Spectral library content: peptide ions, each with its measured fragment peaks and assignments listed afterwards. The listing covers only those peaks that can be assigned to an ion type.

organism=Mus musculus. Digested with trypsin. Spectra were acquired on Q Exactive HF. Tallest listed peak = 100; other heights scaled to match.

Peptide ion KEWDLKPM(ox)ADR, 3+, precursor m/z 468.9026
mz:102.055 i:28 id:imm(E)
mz:104.053 i:17 id:imm(M)
mz:112.087 i:14 id:imm(R-17)
mz:159.092 i:15 id:imm(W)
mz:175.118 i:95 id:y_1
mz:240.134 i:21 id:b_2-18
mz:258.144 i:14 id:b_2
mz:271.138 i:21 id:y_5-64(2+)
mz:303.139 i:32 id:y_5(2+)
mz:361.182 i:12 id:y_3
mz:444.220 i:13 id:b_3
mz:541.272 i:100 id:y_5-64
mz:574.281 i:14 id:y_9(2+)
mz:605.268 i:72 id:y_5
mz:733.366 i:11 id:y_6
Estimated confidence: almost certain